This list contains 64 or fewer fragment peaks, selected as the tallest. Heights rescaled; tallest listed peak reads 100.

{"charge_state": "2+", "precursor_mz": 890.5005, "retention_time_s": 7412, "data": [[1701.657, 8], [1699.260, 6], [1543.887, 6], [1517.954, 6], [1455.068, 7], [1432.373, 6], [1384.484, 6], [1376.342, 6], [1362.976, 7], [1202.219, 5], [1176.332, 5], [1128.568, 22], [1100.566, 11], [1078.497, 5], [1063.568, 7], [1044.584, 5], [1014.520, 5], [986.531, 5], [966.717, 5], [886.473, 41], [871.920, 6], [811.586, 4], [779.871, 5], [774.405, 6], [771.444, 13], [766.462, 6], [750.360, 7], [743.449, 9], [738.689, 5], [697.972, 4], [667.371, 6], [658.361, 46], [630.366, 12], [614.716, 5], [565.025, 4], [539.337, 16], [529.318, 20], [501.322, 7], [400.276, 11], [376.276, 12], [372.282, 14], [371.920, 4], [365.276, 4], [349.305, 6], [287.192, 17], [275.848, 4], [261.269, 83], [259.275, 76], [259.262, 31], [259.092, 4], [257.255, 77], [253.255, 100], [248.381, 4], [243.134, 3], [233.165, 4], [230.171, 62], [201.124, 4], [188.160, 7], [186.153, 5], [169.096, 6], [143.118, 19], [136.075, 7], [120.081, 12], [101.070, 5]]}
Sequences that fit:
1. [+229.1629]-GLEEIDQNIYK[+229.1629]	99%
Mods: a TMT 6/10/11-plex tag on the N-terminus and a TMT 6/10/11-plex tag on K11; Theoretical neutral mass: 1778.9820 Da; Explained intensity: 35%; Backbone bonds with an ion: 10 of 10; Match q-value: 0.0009; Taxon: Mytilus galloprovincialis
Annotated peaks:
| m/z | ion |
|---|---|
| 230.171 | cleaved tag |
| 658.361 | b4 |
| 886.473 | b6 |
| 1128.568 | b8 |
| 529.318 | b3 |
| 287.192 | b1 |
| 539.337 | y2 |
| 372.282 | a2 |
| 771.444 | b5 |
| 376.276 | y1 |
| 630.366 | a4 |
| 400.276 | b2 |
| 743.449 | a5 |
| 501.322 | a3 |
| 136.075 | imm. Y |
| 766.462 | y4 |
| 1014.520 | b7 |
| 986.531 | a7 |
| 101.070 | imm. Q |

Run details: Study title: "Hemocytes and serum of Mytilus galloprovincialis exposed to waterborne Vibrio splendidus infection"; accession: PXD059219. The sample material stems from Mytilus galloprovincialis. Sample conditions: run type: fraction series; material: hemocytes; tmt mix: 5 control and 5 Vibrio splendidus infected pools; fraction: high pH fraction 4. Proteins were cut into peptides with trypsin. These spectra were measured on LTQ Orbitrap Elite.